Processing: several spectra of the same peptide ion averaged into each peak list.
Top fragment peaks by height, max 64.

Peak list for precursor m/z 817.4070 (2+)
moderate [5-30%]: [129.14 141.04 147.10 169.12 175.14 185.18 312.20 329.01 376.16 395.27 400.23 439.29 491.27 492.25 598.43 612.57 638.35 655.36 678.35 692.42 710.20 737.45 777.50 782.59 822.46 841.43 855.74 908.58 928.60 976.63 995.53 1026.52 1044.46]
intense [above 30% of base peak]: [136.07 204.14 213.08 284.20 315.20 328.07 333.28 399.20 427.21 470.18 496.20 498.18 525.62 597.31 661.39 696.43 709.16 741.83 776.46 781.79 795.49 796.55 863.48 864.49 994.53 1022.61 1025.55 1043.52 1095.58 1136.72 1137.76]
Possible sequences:
  APDDVNNIVVTYEGK 99%
Modified residues: none | Calculated monoisotopic mass: 1632.7995 Da | Order not shown by the fragments: A1-P2
Annotation: 129.14 is y1-18, 136.07 is Y immonium, 141.04 is a2, 147.10 is y1, 169.12 is b2, 204.14 is y2, 284.20 is b3, 333.28 is y3, 399.20 is b4, 400.23 is b4+i, 496.20 is y4, 498.18 is b5, 597.31 is y5, 598.43 is y5+i, 678.35 is y6-18, 696.43 is y6, 795.49 is y7, 796.55 is y7+i, 822.46 is b8-17, 908.58 is y8, 1022.61 is y9, 1136.72 is y10, 1137.76 is y10+i

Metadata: Source species: Zea mays. The fragmentation method was HCD. The fragment scans are low resolution (about ±0.5 m/z).